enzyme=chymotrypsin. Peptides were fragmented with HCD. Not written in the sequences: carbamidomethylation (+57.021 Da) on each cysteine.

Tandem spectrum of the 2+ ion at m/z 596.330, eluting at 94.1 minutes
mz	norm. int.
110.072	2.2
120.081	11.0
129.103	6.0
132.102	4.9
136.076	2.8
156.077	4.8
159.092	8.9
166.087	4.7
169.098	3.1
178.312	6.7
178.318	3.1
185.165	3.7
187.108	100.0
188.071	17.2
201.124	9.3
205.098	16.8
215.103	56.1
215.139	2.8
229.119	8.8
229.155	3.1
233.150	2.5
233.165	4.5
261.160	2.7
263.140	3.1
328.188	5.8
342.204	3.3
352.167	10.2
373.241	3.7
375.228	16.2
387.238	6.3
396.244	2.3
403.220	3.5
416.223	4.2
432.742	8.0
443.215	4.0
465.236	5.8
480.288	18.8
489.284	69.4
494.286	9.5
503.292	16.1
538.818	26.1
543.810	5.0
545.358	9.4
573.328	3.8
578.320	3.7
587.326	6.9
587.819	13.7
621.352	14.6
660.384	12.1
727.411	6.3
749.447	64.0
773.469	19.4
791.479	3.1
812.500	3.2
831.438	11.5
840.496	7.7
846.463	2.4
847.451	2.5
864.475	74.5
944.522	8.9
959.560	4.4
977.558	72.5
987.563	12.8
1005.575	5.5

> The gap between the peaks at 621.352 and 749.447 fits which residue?
The two peaks differ by 128.095; this matches lysine (K), residue mass 128.095.

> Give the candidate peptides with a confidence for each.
{"DVLDKRLFW": "99%"}

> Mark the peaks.
Imm-F at 120.081, Imm-W at 159.092, a2 at 187.108, int LD-CO at 201.124, y1 at 205.098, b2 at 215.103, int LD at 229.119, int LF-CO at 233.165, int LF at 261.160, b3 at 328.188, y2 at 352.167, y5++ at 375.228, y6++ at 432.742, b4 at 443.215, y7++ at 489.284, b8++ at 494.286, y8++ at 538.818, int KRLF at 545.358, prec-H2O++ at 587.326, prec-NH3++ at 587.819, y4 at 621.352, b6 at 727.411, y5 at 749.447, a7 at 812.500, b7 at 840.496, y6-H2O at 846.463, y6-NH3 at 847.451, y6 at 864.475, y7 at 977.558, b8 at 987.563